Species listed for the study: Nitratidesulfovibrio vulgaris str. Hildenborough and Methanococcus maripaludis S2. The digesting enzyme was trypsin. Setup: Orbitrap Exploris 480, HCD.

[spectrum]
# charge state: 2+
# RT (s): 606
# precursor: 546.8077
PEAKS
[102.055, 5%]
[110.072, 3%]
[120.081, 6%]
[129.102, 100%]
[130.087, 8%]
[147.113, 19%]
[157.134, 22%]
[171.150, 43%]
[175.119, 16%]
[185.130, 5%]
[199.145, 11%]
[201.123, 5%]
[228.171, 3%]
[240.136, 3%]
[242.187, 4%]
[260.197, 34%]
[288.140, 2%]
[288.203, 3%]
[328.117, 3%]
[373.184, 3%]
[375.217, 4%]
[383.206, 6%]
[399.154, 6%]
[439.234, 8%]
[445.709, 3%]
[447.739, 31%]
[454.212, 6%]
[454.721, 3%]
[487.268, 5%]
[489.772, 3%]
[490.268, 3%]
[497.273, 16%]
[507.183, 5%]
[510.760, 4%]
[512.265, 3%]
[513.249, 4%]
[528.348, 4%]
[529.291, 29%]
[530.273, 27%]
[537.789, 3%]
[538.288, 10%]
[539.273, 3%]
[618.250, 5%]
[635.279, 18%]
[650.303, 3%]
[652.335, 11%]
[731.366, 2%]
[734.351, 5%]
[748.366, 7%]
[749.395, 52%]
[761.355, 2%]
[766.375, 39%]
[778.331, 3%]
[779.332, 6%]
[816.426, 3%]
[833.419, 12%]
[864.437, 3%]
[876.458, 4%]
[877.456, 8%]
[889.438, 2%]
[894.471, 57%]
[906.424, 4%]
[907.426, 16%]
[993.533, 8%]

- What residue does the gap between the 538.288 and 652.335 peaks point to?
  The residue matching the gap of 114.047 is asparagine (N), residue mass 114.043.

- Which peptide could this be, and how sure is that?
  - VVKNNYDLK: 99%

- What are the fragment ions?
  y1-H2O	129.102
y1-NH3	130.087
y1	147.113
a2	171.150
b2	199.145
int. VK	228.171
y2-H2O	242.187
y2	260.197
y7(2+)	447.739
y8(2+)	497.273
int. NNYD	507.183
y4	538.288
y5	652.335
y6-H2O	748.366
y6	766.375
b7	833.419
y7-H2O	876.458
y7	894.471
y8	993.533

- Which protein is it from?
  Probable chemotaxis-related protein (MMP0932, Q6LYQ6, Methanococcus maripaludis), residues 26 to 34.

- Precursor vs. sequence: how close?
  Compared with the calculated m/z (546.8060), the error amounts to +3.1 ppm.

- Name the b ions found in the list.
  b2 and b7.